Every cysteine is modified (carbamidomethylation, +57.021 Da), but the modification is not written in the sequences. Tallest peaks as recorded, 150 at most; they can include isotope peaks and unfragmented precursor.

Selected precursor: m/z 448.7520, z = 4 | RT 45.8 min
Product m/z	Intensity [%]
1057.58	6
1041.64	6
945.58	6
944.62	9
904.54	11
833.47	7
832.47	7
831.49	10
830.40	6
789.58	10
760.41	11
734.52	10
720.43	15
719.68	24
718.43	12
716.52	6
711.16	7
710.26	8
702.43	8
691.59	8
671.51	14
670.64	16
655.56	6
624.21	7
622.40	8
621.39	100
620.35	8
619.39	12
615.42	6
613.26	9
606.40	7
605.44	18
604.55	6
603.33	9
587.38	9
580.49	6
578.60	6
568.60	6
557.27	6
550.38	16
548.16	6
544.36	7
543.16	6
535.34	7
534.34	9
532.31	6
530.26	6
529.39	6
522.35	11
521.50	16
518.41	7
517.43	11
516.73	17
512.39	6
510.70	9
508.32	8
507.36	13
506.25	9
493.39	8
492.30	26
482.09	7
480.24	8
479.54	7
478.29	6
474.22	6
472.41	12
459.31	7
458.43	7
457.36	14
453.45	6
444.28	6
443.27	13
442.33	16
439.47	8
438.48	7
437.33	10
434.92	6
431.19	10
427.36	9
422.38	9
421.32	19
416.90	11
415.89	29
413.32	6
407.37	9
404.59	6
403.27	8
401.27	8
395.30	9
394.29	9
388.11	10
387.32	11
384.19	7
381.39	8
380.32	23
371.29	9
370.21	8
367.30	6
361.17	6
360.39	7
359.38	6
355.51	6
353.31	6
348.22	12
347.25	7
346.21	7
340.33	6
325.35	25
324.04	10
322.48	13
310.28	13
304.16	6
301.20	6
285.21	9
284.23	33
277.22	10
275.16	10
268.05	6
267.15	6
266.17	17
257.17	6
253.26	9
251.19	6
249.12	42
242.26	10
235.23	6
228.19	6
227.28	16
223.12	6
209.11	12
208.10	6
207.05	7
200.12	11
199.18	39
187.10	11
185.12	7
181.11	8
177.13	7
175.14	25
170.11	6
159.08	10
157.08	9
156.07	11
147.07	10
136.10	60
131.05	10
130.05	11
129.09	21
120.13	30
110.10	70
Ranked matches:
1. IIQPDALHDALLAHHK: confident
Calculated monoisotopic mass: 1790.9792 Da
Intensity explained: 27%
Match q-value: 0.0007
From protein: CLU central domain-containing protein (TGME49_298010, S8FEI7)
Protein's organism: Toxoplasma gondii
Measured neutral mass: 1790.979 Da
Fragment annotation: 110.10 [immonium H], 147.07 [y1+], 199.18 [a2+], 227.28 [b2+], 284.23 [y2+], 421.32 [y3+], 492.30 [y4+], 493.39 [y4+ isotope], 521.50 [y9++], 550.38 [b5-NH3+], 587.38 [y5-H2O+], 605.44 [y5+], 606.40 [y5+ isotope], 621.39 [b6-NH3+], 622.40 [b6-NH3+ isotope], 718.43 [y6+], 719.68 [y13++], 734.52 [b7-NH3+], 789.58 [y7+], 904.54 [y8+], 1041.64 [y9+]

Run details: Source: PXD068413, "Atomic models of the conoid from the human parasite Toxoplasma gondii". Sample from Toxoplasma gondii. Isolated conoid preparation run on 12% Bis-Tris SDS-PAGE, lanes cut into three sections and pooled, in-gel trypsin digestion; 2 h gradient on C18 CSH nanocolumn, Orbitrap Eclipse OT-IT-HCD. Digestion protease: trypsin. The mass spectrometer used for acquisition was Orbitrap Eclipse. Fragment masses are of low resolution, good to about 0.5 m/z.